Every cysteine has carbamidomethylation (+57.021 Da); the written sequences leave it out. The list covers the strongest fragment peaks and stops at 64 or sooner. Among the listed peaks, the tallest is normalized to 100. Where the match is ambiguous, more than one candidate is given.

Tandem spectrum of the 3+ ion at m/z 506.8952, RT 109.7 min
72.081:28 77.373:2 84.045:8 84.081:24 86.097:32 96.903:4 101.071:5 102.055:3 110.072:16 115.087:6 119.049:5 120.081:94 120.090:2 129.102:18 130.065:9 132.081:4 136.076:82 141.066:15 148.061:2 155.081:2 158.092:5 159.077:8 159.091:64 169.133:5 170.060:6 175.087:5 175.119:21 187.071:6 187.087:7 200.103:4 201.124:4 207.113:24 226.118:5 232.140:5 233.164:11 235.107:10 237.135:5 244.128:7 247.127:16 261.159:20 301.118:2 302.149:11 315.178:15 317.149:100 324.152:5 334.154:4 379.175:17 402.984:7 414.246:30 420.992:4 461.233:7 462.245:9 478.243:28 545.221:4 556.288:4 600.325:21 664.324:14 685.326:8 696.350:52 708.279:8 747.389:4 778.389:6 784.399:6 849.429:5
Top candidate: KDEDGYFWVM[Oxidation]GR, 0.99
Molecular formula: C68H95N17O21S
Theoretical neutral mass: 1517.6609 Da
Precursor error: +1.9 ppm
Intensity explained: 52%
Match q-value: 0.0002
Residues whose order the peaks leave open: K1-D2, D4-G5
Identified fragments: 72.081 is imm V, 84.045 is imm E-H2O, 84.081 is imm K-NH3, 102.055 is imm E, 120.081 is imm F, 136.076 is imm Y, 158.092 is y1-NH3, 159.091 is imm W, 175.119 is y1, 187.087 is b3++, 226.118 is b2-H2O, 232.140 is y2, 244.128 is b2, 315.178 is y3-CH4SO, 324.152 is y5-NH3++, 334.154 is int. FW, 379.175 is y3, 414.246 is y4-CH4SO, 478.243 is y4, 545.221 is b5, 600.325 is y5-CH4SO, 664.324 is y5, 708.279 is b6, 747.389 is y6-CH4SO

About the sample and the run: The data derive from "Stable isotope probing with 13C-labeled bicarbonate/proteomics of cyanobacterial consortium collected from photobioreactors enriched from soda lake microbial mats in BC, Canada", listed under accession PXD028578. Origin (species): Phormidium sp. OSCR. The digesting enzyme was trypsin. MS2 spectra: HCD, acquired on Q Exactive.